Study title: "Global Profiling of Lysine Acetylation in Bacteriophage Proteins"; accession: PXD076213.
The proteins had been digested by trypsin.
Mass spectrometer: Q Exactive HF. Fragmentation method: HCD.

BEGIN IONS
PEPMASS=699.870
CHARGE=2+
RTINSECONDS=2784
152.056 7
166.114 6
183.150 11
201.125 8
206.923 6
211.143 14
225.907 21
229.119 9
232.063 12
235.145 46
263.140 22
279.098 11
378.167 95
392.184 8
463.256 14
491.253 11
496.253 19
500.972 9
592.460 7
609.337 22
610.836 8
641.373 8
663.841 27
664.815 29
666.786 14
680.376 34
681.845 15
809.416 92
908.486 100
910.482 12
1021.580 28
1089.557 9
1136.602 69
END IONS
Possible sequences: {"VYDIVEAITGYR": "99%"}
Mods: none | Calculated monoisotopic mass: 1397.7191 Da | Intensity explained: 73% | Bond coverage: 7 of 11 | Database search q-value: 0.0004 | Observed mass: 1397.725 Da
Annotation: int(DI-CO) = 201.125, int(DI) = 229.119, a2 = 235.145, b2 = 263.140, int(YD) = 279.098, b3 = 378.167, int(YDI) = 392.184, a4 = 463.256, b4 = 491.253, y4 = 496.253, y5 = 609.337, y6 = 680.376, y7 = 809.416, y8 = 908.486, y9 = 1021.580, y10 = 1136.602